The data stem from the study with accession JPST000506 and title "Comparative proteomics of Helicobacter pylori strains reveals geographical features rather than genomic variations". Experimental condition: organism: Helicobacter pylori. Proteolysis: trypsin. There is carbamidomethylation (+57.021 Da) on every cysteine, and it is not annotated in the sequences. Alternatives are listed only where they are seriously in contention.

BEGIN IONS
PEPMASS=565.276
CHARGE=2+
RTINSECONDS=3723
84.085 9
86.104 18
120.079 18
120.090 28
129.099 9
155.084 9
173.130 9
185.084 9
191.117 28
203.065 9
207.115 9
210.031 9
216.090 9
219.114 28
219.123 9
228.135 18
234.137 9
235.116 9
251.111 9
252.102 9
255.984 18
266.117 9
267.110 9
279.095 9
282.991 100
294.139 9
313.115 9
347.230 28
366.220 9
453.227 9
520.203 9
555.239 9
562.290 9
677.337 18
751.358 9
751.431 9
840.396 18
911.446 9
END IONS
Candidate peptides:
* FAAYDSQISK, near certain, 99%
Mods: none; Calculated monoisotopic mass: 1128.5451 Da; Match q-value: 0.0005; Protein: Flagellar hook-associated protein 2 (fliD, P96786); Position in protein: 656-665; Taxon: Helicobacter pylori; Neutral mass: 1128.537 Da; Stretches of unproven order: F1-A2, D5-Q7, S9-K10
Ion assignments: 234.137 is y2; 347.230 is y3; 677.337 is y6; 840.396 is y7; 911.446 is y8; 219.114 is b2; 453.227 is b4; 129.099 is y1-18; 191.117 is a2; 120.079 is immonium F